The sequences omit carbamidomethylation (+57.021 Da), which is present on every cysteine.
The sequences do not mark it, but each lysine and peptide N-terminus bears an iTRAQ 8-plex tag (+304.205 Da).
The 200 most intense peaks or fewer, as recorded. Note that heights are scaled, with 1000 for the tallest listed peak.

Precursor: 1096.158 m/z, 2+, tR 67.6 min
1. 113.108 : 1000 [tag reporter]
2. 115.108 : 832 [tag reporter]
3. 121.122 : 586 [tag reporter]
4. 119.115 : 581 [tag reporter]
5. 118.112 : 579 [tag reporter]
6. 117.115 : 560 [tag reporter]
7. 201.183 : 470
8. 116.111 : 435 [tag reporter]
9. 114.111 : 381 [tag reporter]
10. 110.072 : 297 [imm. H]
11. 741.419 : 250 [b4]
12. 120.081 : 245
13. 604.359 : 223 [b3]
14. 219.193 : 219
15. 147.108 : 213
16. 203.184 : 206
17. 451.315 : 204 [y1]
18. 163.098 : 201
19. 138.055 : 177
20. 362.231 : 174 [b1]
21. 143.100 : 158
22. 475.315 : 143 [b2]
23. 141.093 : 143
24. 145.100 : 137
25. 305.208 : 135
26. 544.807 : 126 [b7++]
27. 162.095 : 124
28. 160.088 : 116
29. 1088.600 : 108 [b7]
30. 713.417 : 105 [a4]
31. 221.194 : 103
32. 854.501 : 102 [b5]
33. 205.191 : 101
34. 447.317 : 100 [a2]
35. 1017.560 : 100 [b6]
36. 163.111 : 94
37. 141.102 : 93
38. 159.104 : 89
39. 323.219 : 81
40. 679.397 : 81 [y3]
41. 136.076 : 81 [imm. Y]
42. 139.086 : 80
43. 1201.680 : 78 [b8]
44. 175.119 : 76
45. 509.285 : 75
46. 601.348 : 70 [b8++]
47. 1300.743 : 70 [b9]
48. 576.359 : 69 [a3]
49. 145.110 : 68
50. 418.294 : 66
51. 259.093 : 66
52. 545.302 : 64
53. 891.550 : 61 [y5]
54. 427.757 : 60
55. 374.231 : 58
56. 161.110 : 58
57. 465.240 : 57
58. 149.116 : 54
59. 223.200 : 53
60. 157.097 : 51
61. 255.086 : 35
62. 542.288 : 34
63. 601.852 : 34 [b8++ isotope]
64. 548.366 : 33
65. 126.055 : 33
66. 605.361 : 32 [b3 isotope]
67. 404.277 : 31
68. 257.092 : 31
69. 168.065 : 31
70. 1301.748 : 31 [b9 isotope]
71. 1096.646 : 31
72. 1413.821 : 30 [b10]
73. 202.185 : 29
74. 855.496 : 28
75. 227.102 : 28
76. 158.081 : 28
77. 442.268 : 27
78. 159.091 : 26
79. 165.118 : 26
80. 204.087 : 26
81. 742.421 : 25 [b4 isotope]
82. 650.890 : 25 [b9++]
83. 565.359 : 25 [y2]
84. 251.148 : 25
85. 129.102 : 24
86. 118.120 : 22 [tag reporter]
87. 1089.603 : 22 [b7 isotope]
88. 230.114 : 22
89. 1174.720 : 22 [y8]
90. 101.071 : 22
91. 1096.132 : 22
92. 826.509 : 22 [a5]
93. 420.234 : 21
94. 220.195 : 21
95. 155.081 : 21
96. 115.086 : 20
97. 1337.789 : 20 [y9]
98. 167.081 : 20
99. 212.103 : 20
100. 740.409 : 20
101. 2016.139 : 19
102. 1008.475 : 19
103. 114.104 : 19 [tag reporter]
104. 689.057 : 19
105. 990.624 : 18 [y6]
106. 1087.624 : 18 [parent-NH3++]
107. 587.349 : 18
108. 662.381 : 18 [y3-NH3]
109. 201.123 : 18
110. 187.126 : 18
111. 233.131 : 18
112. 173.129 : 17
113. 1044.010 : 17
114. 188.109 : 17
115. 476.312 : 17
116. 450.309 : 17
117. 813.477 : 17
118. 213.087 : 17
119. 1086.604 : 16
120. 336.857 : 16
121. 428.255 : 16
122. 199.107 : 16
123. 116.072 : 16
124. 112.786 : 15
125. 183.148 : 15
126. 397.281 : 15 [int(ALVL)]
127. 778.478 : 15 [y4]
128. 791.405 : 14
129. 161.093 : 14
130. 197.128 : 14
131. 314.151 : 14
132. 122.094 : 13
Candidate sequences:
#1 GLQ[Deamidated]HLYALVLVNNK 0.99
PTMs: deamidation on Q3
Explained intensity: 60%
Backbone bonds with an ion: 13 of 13
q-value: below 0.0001
Protein's organism: Homo sapiens
Residues the ladder does not order: none

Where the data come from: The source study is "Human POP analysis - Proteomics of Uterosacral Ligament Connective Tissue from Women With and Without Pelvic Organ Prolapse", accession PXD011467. Origin (species): Homo sapiens. The sample: material: uterosacral ligament connective tissue. Enzyme: trypsin. For these measurements the instrument was Q Exactive.